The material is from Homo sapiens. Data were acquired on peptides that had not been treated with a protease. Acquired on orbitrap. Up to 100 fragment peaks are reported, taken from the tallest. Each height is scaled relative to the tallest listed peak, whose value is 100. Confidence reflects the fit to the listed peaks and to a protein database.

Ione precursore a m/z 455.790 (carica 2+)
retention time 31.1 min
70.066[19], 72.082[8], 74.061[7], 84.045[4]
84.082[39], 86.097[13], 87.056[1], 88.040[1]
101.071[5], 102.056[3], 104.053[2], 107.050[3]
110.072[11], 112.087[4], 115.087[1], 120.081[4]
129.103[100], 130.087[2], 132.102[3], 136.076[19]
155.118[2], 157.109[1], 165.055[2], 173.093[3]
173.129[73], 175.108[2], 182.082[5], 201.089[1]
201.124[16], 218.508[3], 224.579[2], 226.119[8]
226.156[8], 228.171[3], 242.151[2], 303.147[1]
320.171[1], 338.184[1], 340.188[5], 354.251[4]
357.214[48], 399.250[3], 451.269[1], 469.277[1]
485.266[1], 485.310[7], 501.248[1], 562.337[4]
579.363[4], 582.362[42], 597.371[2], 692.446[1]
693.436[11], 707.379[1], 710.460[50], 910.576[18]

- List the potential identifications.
  TVKPKPQL
Reliability: 0.99
Competing matches: n/a

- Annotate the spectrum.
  [(70.066, "immonium P"), (72.082, "immonium V"), (74.061, "a1"), (84.045, "immonium Q-NH3"), (84.082, "immonium K-NH3"), (86.097, "immonium L/I"), (101.071, "immonium Q"), (132.102, "y1"), (173.129, "a2"), (201.124, "b2"), (226.119, "int. PQ"), (226.156, "int. KP"), (228.171, "int. VK"), (242.151, "y2-H2O"), (340.188, "y3-NH3"), (354.251, "int. KPK"), (357.214, "y3"), (451.269, "int. PKPQ"), (485.310, "y4"), (582.362, "y5"), (693.436, "y6-NH3"), (710.460, "y6"), (910.576, "prec")]

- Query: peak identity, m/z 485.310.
  m/z 485.310 is labelled y4, which refers to the last 4 residues (KPQL), charge 1+.

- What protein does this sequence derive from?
  E3 ubiquitin-protein ligase RBBP6 (RBBP6, Q7Z6E9), residues 1611 to 1618.

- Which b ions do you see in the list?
  b2.